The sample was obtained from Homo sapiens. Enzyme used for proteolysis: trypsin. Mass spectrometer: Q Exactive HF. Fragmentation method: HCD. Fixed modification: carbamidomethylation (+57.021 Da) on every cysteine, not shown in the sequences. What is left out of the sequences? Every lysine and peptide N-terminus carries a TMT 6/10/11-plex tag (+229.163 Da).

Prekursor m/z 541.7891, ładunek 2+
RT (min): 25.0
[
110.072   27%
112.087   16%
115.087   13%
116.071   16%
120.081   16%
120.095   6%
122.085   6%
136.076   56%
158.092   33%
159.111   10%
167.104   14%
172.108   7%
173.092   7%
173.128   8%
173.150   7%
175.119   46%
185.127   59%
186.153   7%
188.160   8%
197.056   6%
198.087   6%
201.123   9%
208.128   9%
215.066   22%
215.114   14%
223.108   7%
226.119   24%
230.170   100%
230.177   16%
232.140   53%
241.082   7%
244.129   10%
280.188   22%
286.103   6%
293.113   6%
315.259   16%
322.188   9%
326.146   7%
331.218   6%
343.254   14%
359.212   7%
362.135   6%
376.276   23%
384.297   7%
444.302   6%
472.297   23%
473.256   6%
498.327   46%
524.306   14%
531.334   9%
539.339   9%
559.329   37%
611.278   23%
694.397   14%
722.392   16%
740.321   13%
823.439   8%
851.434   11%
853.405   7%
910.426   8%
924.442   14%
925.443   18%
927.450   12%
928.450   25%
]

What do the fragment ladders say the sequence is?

With m/z 541.7891 and charge 2+, the precursor has a neutral mass of 1081.564 Da.

y ions: C-terminus first, starting mass water plus a proton (19.018):
y1 175.119: +156.101 = R
y2 232.140: +57.021 = G
y ion 611.278: +379.138 = a gap, not read here
y ion 740.321: +129.043 = E
The whole peptide (MH+) lies 342.25 above the last y ion, matching L/I with the terminal +229.16

b series from the N-terminal end, starting value H+ (1.007):
b1 343.254: +342.247 = L/I with the terminal +229.16
b2 472.297: +129.043 = E
b3 559.329: +87.032 = S
b4 722.392: +163.063 = Y
b5 851.434: +129.042 = E
From the last b ion to the whole peptide (MH+, less water): 213.13 = a gap that may be G + R, or N + V (this step gives no order)

It matches IESYEGR, which is 1081.561 Da by calculation. Caveat: nothing in these steps tells L from I.

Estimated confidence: 0.99
Ions assigned: 230.170 -> tag ion, 136.076 -> immonium Y, 232.140 -> y(2), 175.119 -> y(1), 559.329 -> b(3), 158.092 -> y(1)-NH3, 472.297 -> b(2), 611.278 -> y(5), 315.259 -> a(1), 112.087 -> immonium R-NH3, 722.392 -> b(4), 694.397 -> a(4), 343.254 -> b(1), 215.114 -> y(2)-NH3, 740.321 -> y(6), 851.434 -> b(5), 531.334 -> a(3), 823.439 -> a(5), 444.302 -> a(2)